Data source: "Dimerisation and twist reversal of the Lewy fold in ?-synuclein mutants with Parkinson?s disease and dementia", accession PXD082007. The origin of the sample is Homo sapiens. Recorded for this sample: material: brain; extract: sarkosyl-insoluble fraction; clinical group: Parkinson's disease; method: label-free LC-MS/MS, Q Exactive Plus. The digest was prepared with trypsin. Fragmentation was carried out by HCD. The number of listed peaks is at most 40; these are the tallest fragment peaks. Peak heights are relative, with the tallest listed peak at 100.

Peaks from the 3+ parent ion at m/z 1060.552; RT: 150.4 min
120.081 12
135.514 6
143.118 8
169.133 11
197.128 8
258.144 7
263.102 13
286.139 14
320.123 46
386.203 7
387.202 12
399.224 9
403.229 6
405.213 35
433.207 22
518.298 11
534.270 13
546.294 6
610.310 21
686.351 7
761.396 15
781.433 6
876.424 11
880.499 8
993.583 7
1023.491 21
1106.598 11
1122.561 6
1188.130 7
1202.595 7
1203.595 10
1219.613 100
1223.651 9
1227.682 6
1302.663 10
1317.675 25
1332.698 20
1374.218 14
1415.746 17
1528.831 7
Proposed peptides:
  FDGILGMAYPRISVNNVLPVFDNLMQQK: 99%
Chemical formula: C144H227N37O40S2
Theoretical neutral mass: 3178.6307 Da
Intensity explained: 85%
Backbone bonds with an ion: 15 of 27
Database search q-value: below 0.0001
Species: Homo sapiens
Order not fixed by the main ion series: F1-D2, G6-M7, P10-V17, N23-L24, Q26-K28
Assignments: 403.229 -> y3, 534.270 -> y4, 761.396 -> y6, 876.424 -> y7, 1023.491 -> y8, 1122.561 -> y9, 1219.613 -> y10, 610.310 -> y10 2+, 1332.698 -> y11, 1106.598 -> y19 2+, 1188.130 -> y20 2+, 1223.651 -> y21 2+, 1317.675 -> y23 2+, 1374.218 -> y24 2+, 263.102 -> b2, 320.123 -> b3, 433.207 -> b4, 546.294 -> b5, 258.144 -> y2-NH3, 386.203 -> y3-NH3, 1202.595 -> y10-NH3, 1203.595 -> b11-H2O, 405.213 -> a4, 518.298 -> a5, 169.133 -> int. PV-CO, 197.128 -> int. PV, 286.139 -> int. DGI, 399.224 -> int. DGIL, 686.351 -> int. PVFDNL, 120.081 -> imm F